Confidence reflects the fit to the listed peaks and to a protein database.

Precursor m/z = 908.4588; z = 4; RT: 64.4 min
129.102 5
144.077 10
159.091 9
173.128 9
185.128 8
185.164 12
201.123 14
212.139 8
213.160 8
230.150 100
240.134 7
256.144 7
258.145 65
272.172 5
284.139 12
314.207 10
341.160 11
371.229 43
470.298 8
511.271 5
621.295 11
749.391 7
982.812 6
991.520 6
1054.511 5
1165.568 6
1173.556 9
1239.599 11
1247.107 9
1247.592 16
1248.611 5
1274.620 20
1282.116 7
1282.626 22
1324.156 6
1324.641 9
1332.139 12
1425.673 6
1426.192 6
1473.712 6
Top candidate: (+57.02)-SIIVSAGPWVAFEQSNFRGEM(+15.99)FILEKGEYPR
ID confidence: 25%
Runners-up: (+57.02)-SIIVSAGPW(+15.99)VAFEQSNFRGEMFILEKGEYPR [5%]; (+57.02)-SIIVSAGP(+15.99)WVAFEQSNFRGEMFILEKGEYPR [5%]
Localization is not certain.
Measured neutral mass: 3629.806 Da
Peak identities, taking the likeliest candidate: 272.172 = y2, 621.295 = y5, 749.391 = y6, 991.520 = y8, 1173.556 = y19^2, 1247.107 = y20^2, 1282.626 = y21^2, 1332.139 = y22^2, 1473.712 = y24^2, 982.812 = y24^3, 1054.511 = y27^3, 258.145 = b2, 371.229 = b3, 470.298 = b4, 240.134 = b2-18, 230.150 = a2, 185.164 = int(IV-28), 213.160 = int(IV), 256.144 = int(PW-28), 284.139 = int(PW), 341.160 = int(GPW), 159.091 = immonium W

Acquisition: Source species: Homo sapiens. Recorded for this sample: material: lens fiber cells; extract: urea-insoluble fraction; lens region: outer nucleus. The peptides come from proteins digested with trypsin. Fragment spectra were generated by HCD and measured on Q Exactive.